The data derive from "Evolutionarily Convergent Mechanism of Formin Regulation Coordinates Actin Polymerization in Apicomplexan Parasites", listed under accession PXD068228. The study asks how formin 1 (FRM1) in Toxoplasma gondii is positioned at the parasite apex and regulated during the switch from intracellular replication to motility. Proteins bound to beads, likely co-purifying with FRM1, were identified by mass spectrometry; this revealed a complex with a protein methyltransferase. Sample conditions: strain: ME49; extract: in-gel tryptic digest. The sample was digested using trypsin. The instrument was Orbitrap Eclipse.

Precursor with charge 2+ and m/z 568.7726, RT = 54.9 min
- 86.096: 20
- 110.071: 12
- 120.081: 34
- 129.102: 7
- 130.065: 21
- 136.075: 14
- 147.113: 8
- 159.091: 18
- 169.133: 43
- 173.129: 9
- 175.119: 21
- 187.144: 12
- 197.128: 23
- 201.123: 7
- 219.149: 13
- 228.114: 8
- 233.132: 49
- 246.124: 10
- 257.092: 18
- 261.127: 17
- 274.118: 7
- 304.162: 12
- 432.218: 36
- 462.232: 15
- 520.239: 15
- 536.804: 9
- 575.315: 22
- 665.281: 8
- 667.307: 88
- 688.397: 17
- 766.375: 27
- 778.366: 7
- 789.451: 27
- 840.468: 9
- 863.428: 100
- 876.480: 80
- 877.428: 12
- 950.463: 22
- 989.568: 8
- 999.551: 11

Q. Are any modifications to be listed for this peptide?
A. No, none.

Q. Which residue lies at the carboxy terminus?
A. R, arginine.

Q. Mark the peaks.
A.
| m/z | ion |
|---|---|
| 175.119 | y1 |
| 304.162 | y2 |
| 520.239 | y4 |
| 667.307 | y5 |
| 766.375 | y6 |
| 863.428 | y7 |
| 432.218 | y7(2+) |
| 950.463 | y8 |
| 274.118 | b2 |
| 246.124 | a2 |
| 169.133 | int. PV-CO |
| 197.128 | int. PV |
| 120.081 | imm. F |
| 159.091 | imm. W |

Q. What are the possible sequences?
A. WSPVFSEER, very strong

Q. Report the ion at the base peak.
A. For m/z 863.428, the assignment is y7: the last 7 residues (PVFSEER), charge 1+.

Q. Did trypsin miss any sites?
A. Count: 0.